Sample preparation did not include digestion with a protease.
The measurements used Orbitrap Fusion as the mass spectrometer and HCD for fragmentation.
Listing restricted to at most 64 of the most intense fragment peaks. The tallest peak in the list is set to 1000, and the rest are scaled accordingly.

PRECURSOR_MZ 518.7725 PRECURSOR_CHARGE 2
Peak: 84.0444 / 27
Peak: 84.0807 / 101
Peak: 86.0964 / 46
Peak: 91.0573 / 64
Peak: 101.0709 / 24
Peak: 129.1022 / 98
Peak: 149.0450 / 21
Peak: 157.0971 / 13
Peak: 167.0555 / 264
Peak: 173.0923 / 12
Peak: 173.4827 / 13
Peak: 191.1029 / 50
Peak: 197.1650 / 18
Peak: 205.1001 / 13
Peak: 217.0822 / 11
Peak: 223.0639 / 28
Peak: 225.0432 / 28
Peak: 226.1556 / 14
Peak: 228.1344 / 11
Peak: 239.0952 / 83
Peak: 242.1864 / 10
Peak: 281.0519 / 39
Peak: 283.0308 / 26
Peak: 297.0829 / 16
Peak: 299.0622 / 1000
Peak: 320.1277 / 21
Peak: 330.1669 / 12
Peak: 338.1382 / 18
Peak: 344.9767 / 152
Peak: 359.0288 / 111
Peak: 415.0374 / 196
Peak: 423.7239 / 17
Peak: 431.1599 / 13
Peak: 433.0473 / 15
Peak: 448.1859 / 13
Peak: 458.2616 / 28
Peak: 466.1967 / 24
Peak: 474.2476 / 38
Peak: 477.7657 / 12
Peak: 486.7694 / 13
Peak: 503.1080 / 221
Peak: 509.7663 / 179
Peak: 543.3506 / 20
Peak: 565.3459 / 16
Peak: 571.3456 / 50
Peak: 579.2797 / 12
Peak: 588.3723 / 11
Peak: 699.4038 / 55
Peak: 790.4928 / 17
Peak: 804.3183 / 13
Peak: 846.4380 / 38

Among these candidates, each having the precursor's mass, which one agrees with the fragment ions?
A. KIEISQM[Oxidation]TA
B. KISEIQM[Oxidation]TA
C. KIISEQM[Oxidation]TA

Answer: B (KISEIQM[Oxidation]TA). Matched b and y fragment ions: 9 for A, 11 for B and 9 for C.

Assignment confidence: firm, 99%
Explained peaks: 191.1029 y2, 338.1382 y3, 466.1967 y4, 579.2797 y5, 242.1864 b2, 458.2616 b4, 571.3456 b5, 699.4038 b6, 846.4380 b7, 423.7239 b7++, 474.2476 b8++, 173.0923 y2-H2O, 320.1277 y3-H2O, 448.1859 y4-H2O, 543.3506 a5, 486.7694 parent-CH4SO++, 509.7663 parent-H2O++, 84.0444 immonium E-H2O, 84.0807 immonium K-NH3, 86.0964 immonium L/I, 101.0709 immonium Q